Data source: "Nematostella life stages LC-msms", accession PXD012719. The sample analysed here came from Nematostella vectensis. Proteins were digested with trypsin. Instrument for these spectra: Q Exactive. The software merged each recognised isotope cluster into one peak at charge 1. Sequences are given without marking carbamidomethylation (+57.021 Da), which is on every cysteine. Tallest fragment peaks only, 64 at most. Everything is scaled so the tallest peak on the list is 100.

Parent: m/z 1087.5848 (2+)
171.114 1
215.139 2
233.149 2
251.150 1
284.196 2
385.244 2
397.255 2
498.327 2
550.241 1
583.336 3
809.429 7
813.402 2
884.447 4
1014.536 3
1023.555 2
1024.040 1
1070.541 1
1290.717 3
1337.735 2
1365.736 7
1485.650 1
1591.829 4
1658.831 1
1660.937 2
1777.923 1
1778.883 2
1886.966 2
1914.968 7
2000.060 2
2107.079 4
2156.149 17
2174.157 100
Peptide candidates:
  EREEVGIAPLTGIPEWHLK	good
Modified residues: none
Monoisotopic mass: 2173.1532 Da
Share of listed intensity explained: 78%
Bonds covered: 7 of 18
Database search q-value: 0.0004
Protein's organism: Nematostella vectensis
Neutral mass: 2173.155 Da
Order not fixed by the main ion series: E1-I7, P9-I13, P14-E15
Assigned peaks: LTGI internal (385.244) | y3 (397.255) | PEWH internal (550.241) | y4 (583.336) | y6 (809.429) | b7 (813.402) | b8 (884.447) | b18 2+ (1014.536) | y11 (1290.717) | a13 (1337.735) | b13 (1365.736) | b15 (1591.829) | b16 (1777.923) | a17 (1886.966) | b17 (1914.968) | p (2174.157)